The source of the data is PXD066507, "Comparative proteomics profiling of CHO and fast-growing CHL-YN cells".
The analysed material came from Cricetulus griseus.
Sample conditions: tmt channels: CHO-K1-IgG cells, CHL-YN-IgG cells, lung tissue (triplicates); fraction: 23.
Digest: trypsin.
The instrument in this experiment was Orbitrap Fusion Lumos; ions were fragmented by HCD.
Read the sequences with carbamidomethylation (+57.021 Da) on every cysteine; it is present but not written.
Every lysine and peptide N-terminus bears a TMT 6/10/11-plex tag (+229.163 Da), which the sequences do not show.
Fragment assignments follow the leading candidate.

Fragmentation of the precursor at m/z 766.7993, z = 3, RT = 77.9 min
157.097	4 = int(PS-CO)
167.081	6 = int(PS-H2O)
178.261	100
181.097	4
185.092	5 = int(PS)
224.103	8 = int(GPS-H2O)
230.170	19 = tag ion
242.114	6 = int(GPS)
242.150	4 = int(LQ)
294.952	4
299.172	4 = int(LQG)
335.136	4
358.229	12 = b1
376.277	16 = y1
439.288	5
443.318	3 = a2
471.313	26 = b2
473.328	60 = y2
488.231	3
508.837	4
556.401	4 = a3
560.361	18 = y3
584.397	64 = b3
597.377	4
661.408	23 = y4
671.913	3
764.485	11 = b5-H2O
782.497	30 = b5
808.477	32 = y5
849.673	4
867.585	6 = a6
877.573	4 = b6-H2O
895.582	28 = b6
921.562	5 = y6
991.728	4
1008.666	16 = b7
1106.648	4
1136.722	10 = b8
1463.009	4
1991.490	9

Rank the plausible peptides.
QLLPTLLQGPSIFTSPK
Conf.: 0.99

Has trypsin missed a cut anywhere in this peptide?
No.

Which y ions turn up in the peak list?
y1, y2, y3, y4, y5 and y6.

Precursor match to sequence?
The calculated m/z is 766.7994, so the error is -0.2 ppm.

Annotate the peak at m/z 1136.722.
At m/z 1136.722 the ion is b8, which denotes the first 8 residues (QLLPTLLQ), charge 1+.